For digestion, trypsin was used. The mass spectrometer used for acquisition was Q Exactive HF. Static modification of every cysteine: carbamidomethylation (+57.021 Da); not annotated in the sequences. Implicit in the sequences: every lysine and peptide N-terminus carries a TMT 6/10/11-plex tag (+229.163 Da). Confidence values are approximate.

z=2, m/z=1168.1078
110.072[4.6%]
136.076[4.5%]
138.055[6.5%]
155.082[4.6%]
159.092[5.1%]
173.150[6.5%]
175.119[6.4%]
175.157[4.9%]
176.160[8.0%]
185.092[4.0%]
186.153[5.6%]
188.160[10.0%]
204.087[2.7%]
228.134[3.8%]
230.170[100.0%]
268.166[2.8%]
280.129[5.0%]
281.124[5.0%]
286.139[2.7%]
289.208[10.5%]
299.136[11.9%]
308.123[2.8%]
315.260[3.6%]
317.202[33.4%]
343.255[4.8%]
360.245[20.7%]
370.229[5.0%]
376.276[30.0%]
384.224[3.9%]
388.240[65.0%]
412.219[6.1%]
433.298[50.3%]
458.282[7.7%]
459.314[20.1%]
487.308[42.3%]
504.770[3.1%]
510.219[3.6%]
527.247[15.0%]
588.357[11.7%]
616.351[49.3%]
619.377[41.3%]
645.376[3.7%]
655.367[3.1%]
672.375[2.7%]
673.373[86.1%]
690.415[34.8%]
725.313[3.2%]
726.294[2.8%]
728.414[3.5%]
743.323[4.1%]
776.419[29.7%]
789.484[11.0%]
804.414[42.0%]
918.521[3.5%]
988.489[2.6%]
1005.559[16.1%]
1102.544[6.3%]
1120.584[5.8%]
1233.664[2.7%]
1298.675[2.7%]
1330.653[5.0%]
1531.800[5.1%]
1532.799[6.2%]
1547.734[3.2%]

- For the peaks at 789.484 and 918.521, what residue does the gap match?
  The residue mass of glutamate (E) is 129.043, which matches the gap of 129.037.

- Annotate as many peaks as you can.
  159.092,imm(W)
185.092,int(PS)
228.134,int(NL)
230.170,whole tag
281.124,int(PSN-H2O)
286.139,int(VEG)
289.208,a1
299.136,int(PSN)
317.202,b1
360.245,a2
370.229,b2-H2O
376.276,y1
388.240,b2
412.219,int(PSNL)
433.298,y2
459.314,a3
487.308,b3
527.247,int(PSNLD)
588.357,a4
616.351,b4
619.377,y3
645.376,a5
655.367,b5-H2O
673.373,b5
690.415,y4
776.419,a6
789.484,y5
804.414,b6
918.521,y6
1005.559,y7
1102.544,b9
1120.584,y8
1233.664,y9
1330.653,b11
1531.800,y12
1532.799,y12 isotope

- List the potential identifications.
  SAVEGMPSNLDSEVAWGK
Reliability: 0.99

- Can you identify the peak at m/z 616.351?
  For m/z 616.351, the assignment is b4: the first 4 residues (SAVE), charge 1+.

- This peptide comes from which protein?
  Dystrophin (Dmd, P11531), residues 1600 to 1617.

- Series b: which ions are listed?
  b1, b2, b3, b4, b5, b6, b9 and b11.

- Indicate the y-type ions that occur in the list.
  y1, y2, y3, y4, y5, y6, y7, y8, y9 and y12.